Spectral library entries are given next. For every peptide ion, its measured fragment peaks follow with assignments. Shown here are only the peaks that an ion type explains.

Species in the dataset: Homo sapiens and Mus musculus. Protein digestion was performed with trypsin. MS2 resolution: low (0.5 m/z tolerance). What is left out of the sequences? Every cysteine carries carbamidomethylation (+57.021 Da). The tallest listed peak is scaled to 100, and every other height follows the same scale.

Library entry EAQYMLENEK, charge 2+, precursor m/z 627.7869
276.22;3 y2
311.15;30 b3-H2O
329.18;13 b3
390.23;38 y3
391.25;9 y3 M+1
474.24;48 b4-H2O
519.26;100 y4
520.27;17 y4 M+1
527.96;40 y8(2+)
632.38;61 y5
736.37;20 b6
763.42;66 y6
764.45;27 y6 M+1
847.46;8 b7-H2O
908.58;4 y7-H2O
926.52;63 y7
927.52;26 y7 M+1
1054.50;6 y8
1090.55;3 b9-H2O
Estimated confidence: near certain, 99%

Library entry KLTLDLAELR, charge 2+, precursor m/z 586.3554
175.05;14 y1
242.21;5 b2
288.27;37 y2
343.23;15 b3
488.42;100 y4
489.39;19 y4 M+1
571.39;35 b5
577.57;46 precursor-H2O(2+)
601.61;24 y5
684.49;85 b6
685.47;23 b6 M+1
829.62;16 y7
830.69;8 y7 M+1
866.60;25 b8-H2O
867.62;14 b8-H2O M+1
884.42;11 b8
930.66;25 y8
931.67;17 y8 M+1
997.42;34 b9
Estimated confidence: near certain, 98%